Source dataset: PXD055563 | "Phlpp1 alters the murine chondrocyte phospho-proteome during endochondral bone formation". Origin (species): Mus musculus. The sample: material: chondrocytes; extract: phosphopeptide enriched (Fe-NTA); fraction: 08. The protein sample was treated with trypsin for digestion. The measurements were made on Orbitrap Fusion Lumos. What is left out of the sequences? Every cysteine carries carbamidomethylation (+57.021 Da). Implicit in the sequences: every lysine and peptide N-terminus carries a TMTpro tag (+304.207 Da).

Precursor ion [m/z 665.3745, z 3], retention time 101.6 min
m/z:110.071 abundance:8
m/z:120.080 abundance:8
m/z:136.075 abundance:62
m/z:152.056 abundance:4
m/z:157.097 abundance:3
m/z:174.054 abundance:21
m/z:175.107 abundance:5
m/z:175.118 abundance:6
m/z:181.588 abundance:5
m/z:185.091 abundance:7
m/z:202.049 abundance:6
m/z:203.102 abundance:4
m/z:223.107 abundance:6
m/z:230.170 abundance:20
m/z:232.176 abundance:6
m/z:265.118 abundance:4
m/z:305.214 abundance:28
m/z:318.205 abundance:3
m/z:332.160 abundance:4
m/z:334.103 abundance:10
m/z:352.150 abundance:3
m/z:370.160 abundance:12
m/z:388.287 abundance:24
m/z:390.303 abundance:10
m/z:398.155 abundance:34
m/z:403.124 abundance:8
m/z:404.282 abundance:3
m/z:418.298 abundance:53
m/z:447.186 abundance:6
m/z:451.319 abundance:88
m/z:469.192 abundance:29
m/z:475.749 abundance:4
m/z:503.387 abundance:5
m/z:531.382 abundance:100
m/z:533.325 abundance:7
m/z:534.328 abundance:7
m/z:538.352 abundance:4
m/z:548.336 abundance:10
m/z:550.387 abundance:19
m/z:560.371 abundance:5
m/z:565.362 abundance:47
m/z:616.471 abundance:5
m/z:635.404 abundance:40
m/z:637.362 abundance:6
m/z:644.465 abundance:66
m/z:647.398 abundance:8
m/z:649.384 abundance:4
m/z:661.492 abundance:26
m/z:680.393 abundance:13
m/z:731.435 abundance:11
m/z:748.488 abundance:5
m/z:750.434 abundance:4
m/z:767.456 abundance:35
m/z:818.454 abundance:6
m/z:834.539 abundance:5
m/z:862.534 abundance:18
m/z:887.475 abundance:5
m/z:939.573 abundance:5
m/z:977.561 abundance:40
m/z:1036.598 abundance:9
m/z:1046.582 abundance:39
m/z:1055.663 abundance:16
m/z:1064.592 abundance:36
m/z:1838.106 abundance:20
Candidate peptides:
1. LIIW(+31.99)DSYTTNK | very likely, 90%
PTMs: dioxidation on W4 | Calculated monoisotopic mass: 1993.1017 Da | Precursor mass error: -0.0 ppm | Matched intensity: 63%
Peak assignments: 136.075 is imm Y | 175.107 is TT-CO internal | 185.091 is TT-H2O internal | 203.102 is TT internal | 265.118 is YT internal | 305.214 is whole tag | 332.160 is IW(+31.99) internal | 334.103 is W(+31.99)D internal | 352.150 is SYT internal | 390.303 is a1 | 418.298 is b1 | 447.186 is IW(+31.99)D internal | 451.319 is y1 | 503.387 is a2 | 531.382 is b2 | 548.336 is y2-NH3 | 565.362 is y2 | 616.471 is a3 | 644.465 is b3 | 649.384 is y3-NH3 | 750.434 is y4-NH3 | 767.456 is y4 | 834.539 is a4 | 862.534 is b4 | 977.561 is b5 | 1036.598 is a6 | 1046.582 is b6-H2O | 1064.592 is b6